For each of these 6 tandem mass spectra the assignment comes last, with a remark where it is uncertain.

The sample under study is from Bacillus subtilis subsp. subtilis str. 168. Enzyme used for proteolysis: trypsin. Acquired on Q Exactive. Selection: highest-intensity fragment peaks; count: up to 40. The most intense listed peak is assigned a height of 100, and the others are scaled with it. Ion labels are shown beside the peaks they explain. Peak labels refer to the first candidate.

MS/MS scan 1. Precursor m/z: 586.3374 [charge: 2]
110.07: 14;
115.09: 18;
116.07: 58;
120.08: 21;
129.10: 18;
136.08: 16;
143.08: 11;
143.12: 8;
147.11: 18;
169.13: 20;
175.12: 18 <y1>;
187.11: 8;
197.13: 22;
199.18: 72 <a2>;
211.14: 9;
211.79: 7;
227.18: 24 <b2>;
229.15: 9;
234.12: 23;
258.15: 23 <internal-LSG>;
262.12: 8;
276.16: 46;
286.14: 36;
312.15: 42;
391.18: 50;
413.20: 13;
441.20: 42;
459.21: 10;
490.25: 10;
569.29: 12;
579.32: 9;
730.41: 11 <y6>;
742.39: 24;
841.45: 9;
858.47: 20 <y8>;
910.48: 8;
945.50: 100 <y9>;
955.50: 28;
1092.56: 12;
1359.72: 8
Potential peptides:
1) LLSGAE[Methyl]DALLR | doubtful
2) LLSGAED[Methyl]ALLR | doubtful
Positional isomers that this scan does not fully resolve.
Precursor neutral mass: 1170.660 Da

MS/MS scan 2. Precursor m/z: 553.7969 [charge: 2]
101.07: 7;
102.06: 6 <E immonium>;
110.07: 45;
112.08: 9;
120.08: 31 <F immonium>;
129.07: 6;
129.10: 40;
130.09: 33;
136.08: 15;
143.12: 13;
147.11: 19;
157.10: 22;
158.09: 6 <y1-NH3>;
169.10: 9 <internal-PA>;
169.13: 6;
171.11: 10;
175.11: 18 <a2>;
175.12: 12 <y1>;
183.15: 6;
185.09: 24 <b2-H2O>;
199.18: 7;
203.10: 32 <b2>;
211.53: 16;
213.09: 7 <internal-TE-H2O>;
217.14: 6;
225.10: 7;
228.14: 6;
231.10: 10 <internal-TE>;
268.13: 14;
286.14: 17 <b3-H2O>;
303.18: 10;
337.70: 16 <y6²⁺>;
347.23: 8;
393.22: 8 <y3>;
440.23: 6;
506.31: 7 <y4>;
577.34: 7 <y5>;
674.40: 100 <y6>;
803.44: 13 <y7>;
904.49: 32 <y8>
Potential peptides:
1) TTTEPAIAFR | confident
Elemental formula: C49H79N13O16
Bonds covered: 7 of 9
Precursor neutral mass: 1105.579 Da

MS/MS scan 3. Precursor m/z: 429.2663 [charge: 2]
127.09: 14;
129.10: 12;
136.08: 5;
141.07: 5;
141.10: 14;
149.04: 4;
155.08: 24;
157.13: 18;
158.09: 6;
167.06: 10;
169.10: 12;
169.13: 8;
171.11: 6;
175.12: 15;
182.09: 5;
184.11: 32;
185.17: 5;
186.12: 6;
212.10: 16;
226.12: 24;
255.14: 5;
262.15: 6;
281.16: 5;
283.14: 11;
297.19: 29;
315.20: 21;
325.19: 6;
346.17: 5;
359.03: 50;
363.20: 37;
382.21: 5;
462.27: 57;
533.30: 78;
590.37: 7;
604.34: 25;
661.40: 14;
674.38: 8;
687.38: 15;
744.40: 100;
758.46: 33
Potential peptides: unidentified
Precursor neutral mass: 856.518 Da

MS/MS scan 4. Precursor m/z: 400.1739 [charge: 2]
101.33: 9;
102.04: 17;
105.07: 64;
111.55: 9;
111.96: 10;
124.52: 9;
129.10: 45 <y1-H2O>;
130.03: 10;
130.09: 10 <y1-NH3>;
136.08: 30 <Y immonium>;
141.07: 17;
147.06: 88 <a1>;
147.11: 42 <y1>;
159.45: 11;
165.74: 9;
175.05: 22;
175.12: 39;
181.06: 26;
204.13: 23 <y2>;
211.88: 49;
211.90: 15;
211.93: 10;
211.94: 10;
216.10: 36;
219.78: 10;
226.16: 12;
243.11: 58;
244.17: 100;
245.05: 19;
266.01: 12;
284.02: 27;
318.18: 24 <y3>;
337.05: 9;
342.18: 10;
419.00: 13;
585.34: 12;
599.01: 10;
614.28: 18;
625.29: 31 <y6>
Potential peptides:
1) C[+71.0371]GSYNGK | leaning
Precursor neutral mass: 798.333 Da

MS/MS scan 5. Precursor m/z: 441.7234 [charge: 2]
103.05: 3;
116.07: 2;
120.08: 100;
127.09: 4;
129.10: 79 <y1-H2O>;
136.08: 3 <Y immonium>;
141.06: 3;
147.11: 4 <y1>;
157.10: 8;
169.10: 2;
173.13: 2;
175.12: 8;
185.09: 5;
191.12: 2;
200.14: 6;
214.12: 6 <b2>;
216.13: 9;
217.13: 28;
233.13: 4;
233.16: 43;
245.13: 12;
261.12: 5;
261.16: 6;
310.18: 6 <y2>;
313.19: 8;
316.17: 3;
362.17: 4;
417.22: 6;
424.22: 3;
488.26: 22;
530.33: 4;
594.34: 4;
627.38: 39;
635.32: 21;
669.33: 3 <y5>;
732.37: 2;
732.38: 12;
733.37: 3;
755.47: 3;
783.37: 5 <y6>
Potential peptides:
1) VNIMN[Deamidated]YK | doubtful
2) VN[Deamidated]IMNYK | doubtful
Positional isomers that this scan does not fully resolve.
Precursor neutral mass: 881.432 Da

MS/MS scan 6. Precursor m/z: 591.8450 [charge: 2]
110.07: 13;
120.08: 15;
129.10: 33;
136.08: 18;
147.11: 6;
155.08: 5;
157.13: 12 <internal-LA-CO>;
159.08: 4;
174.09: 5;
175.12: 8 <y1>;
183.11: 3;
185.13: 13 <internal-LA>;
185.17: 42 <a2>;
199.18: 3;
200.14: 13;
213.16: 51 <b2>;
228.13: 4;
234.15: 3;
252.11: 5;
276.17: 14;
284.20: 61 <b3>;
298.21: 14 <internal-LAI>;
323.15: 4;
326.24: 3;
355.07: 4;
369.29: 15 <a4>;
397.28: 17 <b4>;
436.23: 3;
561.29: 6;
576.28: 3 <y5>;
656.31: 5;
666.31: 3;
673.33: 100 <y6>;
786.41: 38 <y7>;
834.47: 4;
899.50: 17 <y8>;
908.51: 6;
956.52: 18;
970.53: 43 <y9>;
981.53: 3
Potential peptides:
1) VLAIIPSNGE[Methyl]R | fairly confident
Elemental formula: C52H91N15O16
Bonds covered: 6 of 10
Precursor neutral mass: 1181.675 Da